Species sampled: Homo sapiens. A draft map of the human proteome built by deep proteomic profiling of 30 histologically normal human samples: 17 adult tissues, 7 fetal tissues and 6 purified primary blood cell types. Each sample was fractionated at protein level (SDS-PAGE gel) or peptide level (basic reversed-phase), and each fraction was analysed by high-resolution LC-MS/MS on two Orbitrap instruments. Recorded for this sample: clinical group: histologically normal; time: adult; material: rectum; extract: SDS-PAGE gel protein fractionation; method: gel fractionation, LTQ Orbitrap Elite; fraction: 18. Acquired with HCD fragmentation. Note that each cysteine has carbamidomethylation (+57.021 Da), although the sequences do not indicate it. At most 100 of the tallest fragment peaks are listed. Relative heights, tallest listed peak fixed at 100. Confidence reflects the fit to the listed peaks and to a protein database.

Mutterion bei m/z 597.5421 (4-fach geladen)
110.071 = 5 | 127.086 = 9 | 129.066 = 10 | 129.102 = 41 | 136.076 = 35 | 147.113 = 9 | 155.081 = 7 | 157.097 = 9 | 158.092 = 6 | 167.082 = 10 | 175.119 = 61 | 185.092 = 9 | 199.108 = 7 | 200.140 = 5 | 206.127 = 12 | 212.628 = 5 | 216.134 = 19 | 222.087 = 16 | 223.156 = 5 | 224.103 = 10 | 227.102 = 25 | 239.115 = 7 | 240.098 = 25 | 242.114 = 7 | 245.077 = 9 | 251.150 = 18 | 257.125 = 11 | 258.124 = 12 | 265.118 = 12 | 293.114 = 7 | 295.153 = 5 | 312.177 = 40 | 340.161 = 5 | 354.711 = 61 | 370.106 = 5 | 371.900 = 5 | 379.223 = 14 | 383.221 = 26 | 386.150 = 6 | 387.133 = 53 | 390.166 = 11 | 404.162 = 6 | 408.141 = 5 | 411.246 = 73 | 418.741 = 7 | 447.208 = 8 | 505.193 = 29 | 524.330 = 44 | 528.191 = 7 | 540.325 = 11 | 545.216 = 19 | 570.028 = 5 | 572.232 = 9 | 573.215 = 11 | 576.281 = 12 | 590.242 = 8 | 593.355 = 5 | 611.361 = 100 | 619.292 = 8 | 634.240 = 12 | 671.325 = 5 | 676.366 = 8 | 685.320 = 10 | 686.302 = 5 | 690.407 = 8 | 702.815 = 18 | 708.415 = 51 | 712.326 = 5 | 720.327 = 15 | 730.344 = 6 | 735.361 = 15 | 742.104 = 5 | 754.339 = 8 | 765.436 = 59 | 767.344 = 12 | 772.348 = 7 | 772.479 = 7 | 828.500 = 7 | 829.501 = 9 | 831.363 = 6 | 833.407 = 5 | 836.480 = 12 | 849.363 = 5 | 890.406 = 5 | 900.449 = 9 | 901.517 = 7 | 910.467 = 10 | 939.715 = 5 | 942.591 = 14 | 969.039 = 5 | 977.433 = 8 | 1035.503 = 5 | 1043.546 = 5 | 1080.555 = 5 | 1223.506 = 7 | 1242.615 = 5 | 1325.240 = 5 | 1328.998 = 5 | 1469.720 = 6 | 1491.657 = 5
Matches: {"QQM[Oxidation]WISKPEYDEAGPSIVHR": 0.99}
Modifications: oxidation on M3 | Chemical formula: C105H159N29O33S | Error: +0.7 ppm | Explained intensity: 74% | Bond coverage: 13 of 19 | Protein match: Actin, gamma-enteric smooth muscle (ACTG2, P63267) | Residues: 354-373 | Precursor neutral mass: 2386.139 Da | Residues the ladder does not order: I5-K7, P8-Y10, D11-E12
Ion assignments:
| m/z | ion |
|---|---|
| 611.36 | y5 |
| 411.25 | y3 |
| 354.71 | y6++ |
| 175.12 | y1 |
| 765.44 | y7 |
| 387.13 | b3-NH3 |
| 708.42 | y6 |
| 524.33 | y4 |
| 312.18 | y2 |
| 136.08 | imm Y |
| 505.19 | internal PEYD |
| 383.22 | y7++ |
| 227.10 | internal PE |
| 240.10 | b2-NH3 |
| 216.13 | internal SK |
| 702.82 | b11-H2O++ |
| 735.36 | y13++ |
| 634.24 | internal PEYDE |
| 265.12 | internal EY-CO |
| 767.34 | b12-H2O++ |
| 206.13 | y3++ |
| 836.48 | y8 |
| 573.22 | b4-NH3 |
| 257.13 | b2 |
| 390.17 | internal PEY |
| 685.32 | b5-H2O |
| 224.10 | internal GPS-H2O |
| 129.07 | internal AG |
| 167.08 | internal PS-H2O |
| 245.08 | internal DE |
| 900.45 | b7-H2O |
| 572.23 | b4-H2O |
| 157.10 | internal PS-CO |
| 127.09 | internal GP-CO |
| 185.09 | internal PS |
| 447.21 | internal M[Oxidation]WI |
| 690.41 | y6-H2O |
| 590.24 | b4 |
| 199.11 | internal PE-CO |
| 239.12 | b2-H2O |
| 772.35 | b6-H2O |
| 155.08 | internal GP |
| 418.74 | y8++ |
| 242.11 | internal GPS |
| 293.11 | internal EY |
| 1469.72 | y13 |
| 831.36 | b14-H2O++ |
| 404.16 | b3 |
| 386.15 | b3-H2O |
| 158.09 | y1-NH3 |
| 408.14 | internal EYD |
| 686.30 | b5-NH3 |
| 295.15 | y2-NH3 |
| 110.07 | imm H |
| 340.16 | b3-CH4SO |
| 593.36 | y5-H2O |
| 1080.56 | y10 |